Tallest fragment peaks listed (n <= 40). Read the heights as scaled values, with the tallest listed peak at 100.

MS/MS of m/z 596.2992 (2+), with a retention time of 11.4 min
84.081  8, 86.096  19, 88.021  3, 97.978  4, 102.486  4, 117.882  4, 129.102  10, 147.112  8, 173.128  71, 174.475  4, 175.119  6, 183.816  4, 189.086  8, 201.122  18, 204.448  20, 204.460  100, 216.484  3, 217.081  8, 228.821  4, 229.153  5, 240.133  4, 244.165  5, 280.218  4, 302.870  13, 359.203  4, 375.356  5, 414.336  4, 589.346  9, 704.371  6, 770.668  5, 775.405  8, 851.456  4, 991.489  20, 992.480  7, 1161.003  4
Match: SLSEADWQKK
How sure: probable, 90%
Error: -7.8 ppm
Protein match: Methionine-R-sulfoxide reductase B2, mitochondrial (Msrb2, Q78J03)
Protein positions: 41-50
Protein's organism: Mus musculus
Observed mass: 1190.584 Da
Order taken from the database: S1-L2, S3-E4, W7-K9
Fragment matches:
84.081  8 = imm. K-NH3, 86.096  19 = imm. L/I, 88.021  3 = unassigned, 97.978  4 = unassigned, 102.486  4 = unassigned, 117.882  4 = unassigned, 129.102  10 = y1-H2O, 147.112  8 = y1, 173.128  71 = a2, 174.475  4 = unassigned, 175.119  6 = unassigned, 183.816  4 = unassigned, 189.086  8 = unassigned, 201.122  18 = b2, 204.448  20 = unassigned, 204.460  100 = unassigned, 216.484  3 = unassigned, 217.081  8 = unassigned, 228.821  4 = unassigned, 229.153  5 = unassigned, 240.133  4 = unassigned, 244.165  5 = unassigned, 280.218  4 = unassigned, 302.870  13 = unassigned, 359.203  4 = unassigned, 375.356  5 = unassigned, 414.336  4 = unassigned, 589.346  9 = y4, 704.371  6 = y5, 770.668  5 = unassigned, 775.405  8 = y6, 851.456  4 = unassigned, 991.489  20 = y8, 992.480  7 = unassigned, 1161.003  4 = unassigned

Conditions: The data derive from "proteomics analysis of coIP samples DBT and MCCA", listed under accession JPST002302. The sample analysed here came from Mus musculus. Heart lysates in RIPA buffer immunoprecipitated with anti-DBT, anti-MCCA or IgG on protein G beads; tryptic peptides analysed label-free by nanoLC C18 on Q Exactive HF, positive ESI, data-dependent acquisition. Conditions of this sample: treatment: anti-DBT antibody pull-down. The digest was prepared with trypsin. Note that fragmentation was by HCD.